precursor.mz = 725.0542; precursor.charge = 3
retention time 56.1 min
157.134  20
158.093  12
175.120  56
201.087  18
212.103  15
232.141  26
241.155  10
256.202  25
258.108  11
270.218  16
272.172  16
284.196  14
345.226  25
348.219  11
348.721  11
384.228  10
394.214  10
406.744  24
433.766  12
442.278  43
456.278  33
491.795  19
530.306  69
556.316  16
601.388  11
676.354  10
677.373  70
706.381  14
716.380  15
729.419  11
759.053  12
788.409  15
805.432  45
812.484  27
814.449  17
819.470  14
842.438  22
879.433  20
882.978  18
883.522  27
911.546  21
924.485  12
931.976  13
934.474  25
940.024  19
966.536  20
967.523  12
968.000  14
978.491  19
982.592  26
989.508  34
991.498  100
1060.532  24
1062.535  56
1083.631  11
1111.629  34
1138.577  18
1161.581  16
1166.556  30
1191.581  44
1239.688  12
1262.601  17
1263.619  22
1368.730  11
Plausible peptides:
- FLRK[Propionyl]PNVAEAGEQFGQLGR (90%)
PTMs: propionylation on K4 | Elemental formula: C97H153N29O28 | Error: -1.5 ppm | Cleavages seen: 13 of 18 | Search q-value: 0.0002 | Protein match: 40-kDa huntingtin-associated protein (F8A1, P23610) | Taxon: Homo sapiens
Identified fragments:
- 158.093: y1-NH3
- 175.120: y1
- 201.087: int AE
- 212.103: int PN
- 232.141: y2
- 258.108: int EQ
- 345.226: y3
- 406.744: b6++
- 456.278: b7++
- 491.795: b8++
- 530.306: y5
- 556.316: b9++
- 601.388: b4
- 676.354: b12-NH3++
- 677.373: y6
- 788.409: y7-NH3
- 805.432: y7
- 812.484: b6
- 842.438: b15-NH3++
- 911.546: b7
- 934.474: y8
- 982.592: b8
- 991.498: y9
- 1062.535: y10
- 1083.631: a9
- 1111.629: b9
- 1191.581: y11
- 1239.688: b11
- 1368.730: b12

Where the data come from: The material is from Homo sapiens. Conditions of this sample: strain: U2OS; material: cells (histone gel bands from total extract). Peptides were produced with trypsin as the protease. Peptides were fragmented with HCD and the spectra were recorded on Q Exactive HF.